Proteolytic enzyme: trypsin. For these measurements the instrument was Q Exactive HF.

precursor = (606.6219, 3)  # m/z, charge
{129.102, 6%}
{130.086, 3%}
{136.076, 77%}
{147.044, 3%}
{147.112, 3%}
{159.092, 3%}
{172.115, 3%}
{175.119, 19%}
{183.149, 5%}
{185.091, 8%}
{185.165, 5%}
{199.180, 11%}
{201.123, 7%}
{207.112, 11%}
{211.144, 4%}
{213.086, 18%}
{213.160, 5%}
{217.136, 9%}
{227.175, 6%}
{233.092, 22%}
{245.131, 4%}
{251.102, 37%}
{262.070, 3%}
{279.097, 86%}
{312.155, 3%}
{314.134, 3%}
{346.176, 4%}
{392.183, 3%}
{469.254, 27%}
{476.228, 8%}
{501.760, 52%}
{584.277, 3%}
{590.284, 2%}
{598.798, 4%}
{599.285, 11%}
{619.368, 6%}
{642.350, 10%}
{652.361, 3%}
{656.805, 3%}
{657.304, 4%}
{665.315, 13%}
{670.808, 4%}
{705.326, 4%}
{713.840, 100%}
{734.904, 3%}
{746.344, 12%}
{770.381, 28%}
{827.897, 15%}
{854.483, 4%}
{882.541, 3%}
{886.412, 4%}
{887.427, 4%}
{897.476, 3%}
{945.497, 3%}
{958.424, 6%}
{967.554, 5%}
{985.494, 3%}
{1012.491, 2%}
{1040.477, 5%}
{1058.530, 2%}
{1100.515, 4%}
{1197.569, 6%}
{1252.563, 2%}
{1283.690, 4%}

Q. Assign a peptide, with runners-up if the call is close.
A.
#1 YDLPDPDVYRDFFR (0.99)

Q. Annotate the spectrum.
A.
* 136.076 = Imm-Y
* 175.119 = y1
* 183.149 = int LP-CO
* 185.091 = int PD-CO
* 211.144 = int LP
* 213.086 = int PD
* 251.102 = a2
* 279.097 = b2
* 312.155 = int PDV
* 392.183 = b3
* 469.254 = y3
* 476.228 = y11^3
* 501.760 = y7^2
* 584.277 = y4
* 598.798 = y9-H2O^2
* 599.285 = y9-NH3^2
* 656.805 = y10-NH3^2
* 657.304 = y10-NH3^2+i
* 665.315 = y10^2
* 705.326 = y11-NH3^2
* 713.840 = y11^2
* 746.344 = int PDVYRD
* 770.381 = y12^2
* 827.897 = y13^2
* 886.412 = y6-NH3
* 985.494 = y7-NH3
* 1100.515 = y8-NH3
* 1197.569 = y9-NH3